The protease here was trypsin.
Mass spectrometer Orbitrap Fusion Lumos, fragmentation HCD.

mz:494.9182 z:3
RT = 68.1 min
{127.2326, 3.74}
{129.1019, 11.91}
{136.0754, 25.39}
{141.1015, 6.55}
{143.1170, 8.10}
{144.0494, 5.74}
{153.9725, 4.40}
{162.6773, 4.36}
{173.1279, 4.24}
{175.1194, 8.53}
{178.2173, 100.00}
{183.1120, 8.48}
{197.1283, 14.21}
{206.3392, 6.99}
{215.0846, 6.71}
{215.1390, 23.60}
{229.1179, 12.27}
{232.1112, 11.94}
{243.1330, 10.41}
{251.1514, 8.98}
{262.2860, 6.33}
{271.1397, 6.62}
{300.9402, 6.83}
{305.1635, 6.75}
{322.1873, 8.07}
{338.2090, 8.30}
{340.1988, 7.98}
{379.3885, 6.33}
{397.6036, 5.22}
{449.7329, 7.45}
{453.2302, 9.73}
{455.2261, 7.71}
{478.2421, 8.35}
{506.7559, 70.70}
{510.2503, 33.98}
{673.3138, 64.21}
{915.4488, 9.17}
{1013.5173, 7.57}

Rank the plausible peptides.
ELLDPK[GG]YGMFR
Est. probability: 0.99

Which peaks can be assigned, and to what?
- 175.1194: y1
- 322.1873: y2
- 453.2302: y3
- 510.2503: y4
- 673.3138: y5
- 915.4488: y6
- 506.7559: y7(2+)
- 243.1330: b2
- 305.1635: y2-17
- 338.2090: b3-18
- 215.1390: a2
- 229.1179: int. LD
- 340.1988: int. PK[GG]
- 455.2261: int. DPK[GG]
- 136.0754: imm. Y

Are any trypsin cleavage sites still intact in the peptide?
No, none.